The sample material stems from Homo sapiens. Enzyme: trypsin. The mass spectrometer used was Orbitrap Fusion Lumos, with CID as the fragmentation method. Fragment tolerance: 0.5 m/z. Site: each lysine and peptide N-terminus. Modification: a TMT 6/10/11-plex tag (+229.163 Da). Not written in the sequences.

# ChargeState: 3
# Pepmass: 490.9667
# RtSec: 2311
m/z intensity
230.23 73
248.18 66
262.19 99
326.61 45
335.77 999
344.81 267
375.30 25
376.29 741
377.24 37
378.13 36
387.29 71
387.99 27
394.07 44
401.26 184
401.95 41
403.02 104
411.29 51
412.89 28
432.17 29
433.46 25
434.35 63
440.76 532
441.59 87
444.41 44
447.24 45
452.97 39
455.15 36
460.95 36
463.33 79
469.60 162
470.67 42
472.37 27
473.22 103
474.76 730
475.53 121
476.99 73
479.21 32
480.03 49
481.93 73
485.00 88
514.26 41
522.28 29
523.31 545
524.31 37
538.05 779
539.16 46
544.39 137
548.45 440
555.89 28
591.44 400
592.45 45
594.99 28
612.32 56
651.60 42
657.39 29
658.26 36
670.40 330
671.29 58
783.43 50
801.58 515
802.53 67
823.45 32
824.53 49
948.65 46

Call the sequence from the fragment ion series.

Precursor at m/z 490.9667 and 3+, hence neutral mass 1469.878 Da.

y ladder from the C-terminus, baseline water + proton = 19.018:
y1 376.29: +357.27 = K(+229.16)
y2 523.31: +147.02 = tentatively F, or M(+15.99)
y3 670.40: +147.09 = F
y4 783.43: +113.03 = L/I
Subtract the last y ion from the whole peptide (MH+): 687.46 = a gap, perhaps K(+229.16) + T, after taking off the terminal +229.16

b series, N-terminal residue first, counted from a proton (1.007):
b2 444.41: +443.40 = a gap, perhaps D + V, or L/I + T, after taking off the terminal +229.16
b3 591.44: +147.03 = F
b5 801.58: +210.14 = a gap, perhaps L/I + P
b6 948.65: +147.07 = F
MH+ minus water minus the last b ion: 504.22 = a gap, perhaps F + K(+229.16), or K(+229.16) + M(+15.99)

The complement of y 783.43 lies 97.02 from b 591.44: P

From these steps alone: <gap 443.40>FPLF<gap 147.02>K. Any L could be I.

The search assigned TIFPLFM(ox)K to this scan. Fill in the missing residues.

443.40: (tmt)-TI, 443.295 by calculation
147.02: M(ox), 147.035 by calculation
Peptide mass: 1469.872 Da (calculated).

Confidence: 99%
Ion assignments: {"262.19": "y2^2", "335.77": "b4-H2O^2 or y3^2", "344.81": "b4^2", "376.29": "y1", "377.24": "y1 13C", "401.26": "b5^2", "440.76": "y5^2", "444.41": "b2", "474.76": "b6^2", "485.00": "precursor-H2O^3", "514.26": "y6^2", "523.31": "y2", "524.31": "y2 13C", "548.45": "b7^2", "591.44": "b3", "592.45": "b3 13C", "670.40": "y3", "671.29": "y3 13C", "783.43": "y4", "801.58": "b5", "802.53": "b5 13C", "948.65": "b6"}